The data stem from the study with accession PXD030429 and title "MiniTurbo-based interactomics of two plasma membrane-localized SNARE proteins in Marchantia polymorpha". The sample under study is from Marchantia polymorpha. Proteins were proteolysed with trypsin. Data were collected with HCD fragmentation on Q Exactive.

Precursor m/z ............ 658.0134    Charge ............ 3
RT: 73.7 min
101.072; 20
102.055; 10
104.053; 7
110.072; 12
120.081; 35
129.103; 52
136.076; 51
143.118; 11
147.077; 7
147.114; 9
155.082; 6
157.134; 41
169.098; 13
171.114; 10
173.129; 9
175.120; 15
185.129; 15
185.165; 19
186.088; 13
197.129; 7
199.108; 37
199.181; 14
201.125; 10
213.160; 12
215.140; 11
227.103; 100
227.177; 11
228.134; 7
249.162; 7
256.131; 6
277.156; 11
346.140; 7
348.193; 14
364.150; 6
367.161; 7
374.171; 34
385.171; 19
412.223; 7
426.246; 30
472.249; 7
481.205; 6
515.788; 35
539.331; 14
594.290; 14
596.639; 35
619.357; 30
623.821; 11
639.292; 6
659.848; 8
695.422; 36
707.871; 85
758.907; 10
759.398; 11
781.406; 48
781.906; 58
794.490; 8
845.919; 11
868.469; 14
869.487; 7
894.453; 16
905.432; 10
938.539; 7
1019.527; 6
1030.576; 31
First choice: ALPEFPASEPGEKPVTFR
How sure: 90%
Formula: C91H138N22O27
Calculated monoisotopic mass: 1971.0102 Da
Precursor mass error: +4.2 ppm
Matched intensity: 45%
Bonds covered: 8 of 17
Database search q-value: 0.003
Species: Marchantia polymorpha
Observed mass: 1971.018 Da
Residues the ladder does not order: A1-L2, P6-A7, S8-E9, P10-K13, P14-F17
Ions assigned: imm E 102.055 | imm F 120.081 | a2 157.134 | y1 175.120 | b2 185.129 | internal PAS 256.131 | internal VTF 348.193 | internal PEF 374.171 | internal PASE 385.171 | internal PGEK 412.223 | y9^2 515.788 | y16^3 596.639 | y5 619.357 | y11^2 623.821 | y13^2 707.871 | y14^2 781.406 | y14^2+i 781.906 | y15^2 845.919 | y16^2 894.453 | y9 1030.576